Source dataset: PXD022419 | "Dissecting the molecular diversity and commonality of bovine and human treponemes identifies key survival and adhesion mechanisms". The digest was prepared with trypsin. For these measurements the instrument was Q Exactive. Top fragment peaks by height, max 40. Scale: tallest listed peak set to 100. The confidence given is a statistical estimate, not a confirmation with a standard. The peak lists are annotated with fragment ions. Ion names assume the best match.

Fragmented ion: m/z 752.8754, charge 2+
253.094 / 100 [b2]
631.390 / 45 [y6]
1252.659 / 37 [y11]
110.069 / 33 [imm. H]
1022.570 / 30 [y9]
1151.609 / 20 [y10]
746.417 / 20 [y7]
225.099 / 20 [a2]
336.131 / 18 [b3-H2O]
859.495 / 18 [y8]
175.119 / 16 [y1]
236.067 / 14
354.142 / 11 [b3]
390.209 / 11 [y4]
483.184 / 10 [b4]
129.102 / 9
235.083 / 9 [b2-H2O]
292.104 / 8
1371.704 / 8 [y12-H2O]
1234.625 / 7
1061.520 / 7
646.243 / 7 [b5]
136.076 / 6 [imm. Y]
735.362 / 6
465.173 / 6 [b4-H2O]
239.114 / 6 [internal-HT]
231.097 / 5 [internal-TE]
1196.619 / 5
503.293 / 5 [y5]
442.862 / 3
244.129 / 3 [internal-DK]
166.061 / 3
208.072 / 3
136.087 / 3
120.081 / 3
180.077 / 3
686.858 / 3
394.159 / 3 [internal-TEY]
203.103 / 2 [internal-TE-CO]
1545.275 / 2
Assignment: DHTEYIDKLGASR, 99%
Mass error: +3.0 ppm; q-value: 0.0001; Protein: Glutaconate CoA-transferase subunit A (HMPREF9195_01431, A0AA87NU66); Residues: 288-300; Order not shown by the fragments: D1-H2, G10-S12